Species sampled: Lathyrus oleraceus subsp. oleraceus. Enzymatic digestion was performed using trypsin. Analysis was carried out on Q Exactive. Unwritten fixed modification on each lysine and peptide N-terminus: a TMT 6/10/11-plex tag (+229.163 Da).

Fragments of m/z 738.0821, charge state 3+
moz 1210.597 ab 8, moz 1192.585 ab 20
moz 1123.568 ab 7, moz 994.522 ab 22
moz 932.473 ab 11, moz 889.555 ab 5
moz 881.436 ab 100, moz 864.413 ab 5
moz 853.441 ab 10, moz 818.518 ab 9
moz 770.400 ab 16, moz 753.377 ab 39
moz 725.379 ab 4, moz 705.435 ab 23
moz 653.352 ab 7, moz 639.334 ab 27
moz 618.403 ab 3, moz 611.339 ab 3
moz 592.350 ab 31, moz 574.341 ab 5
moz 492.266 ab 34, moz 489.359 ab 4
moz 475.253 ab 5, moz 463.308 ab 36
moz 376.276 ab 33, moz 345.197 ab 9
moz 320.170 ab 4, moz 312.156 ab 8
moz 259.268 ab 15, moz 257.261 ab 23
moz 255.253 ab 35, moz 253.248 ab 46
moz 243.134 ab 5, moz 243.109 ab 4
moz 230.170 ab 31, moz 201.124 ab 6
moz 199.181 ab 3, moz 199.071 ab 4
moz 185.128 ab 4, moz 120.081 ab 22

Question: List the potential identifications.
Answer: DFFNQIESLALLESK (almost certain)

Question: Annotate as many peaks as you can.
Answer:
  120.081 imm(F)
  185.128 int LA
  201.124 int SL
  230.170 intact tag
  243.109 int NQ
  243.134 int IE
  345.197 b1
  376.276 y1
  463.308 y2
  492.266 b2
  574.341 y3-H2O
  592.350 y3
  611.339 a3
  639.334 b3
  705.435 y4
  725.379 a4
  753.377 b4
  818.518 y5
  853.441 a5
  864.413 b5-NH3
  881.436 b5
  889.555 y6
  994.522 b6
  1123.568 b7
  1192.585 b8-H2O
  1210.597 b8

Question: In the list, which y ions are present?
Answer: y1, y2, y3, y4, y5 and y6.

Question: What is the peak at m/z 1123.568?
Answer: The peak at m/z 1123.568 is b7: the first 7 residues (DFFNQIE), charge 1+.

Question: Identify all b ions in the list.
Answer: b1, b2, b3, b4, b5, b6, b7 and b8.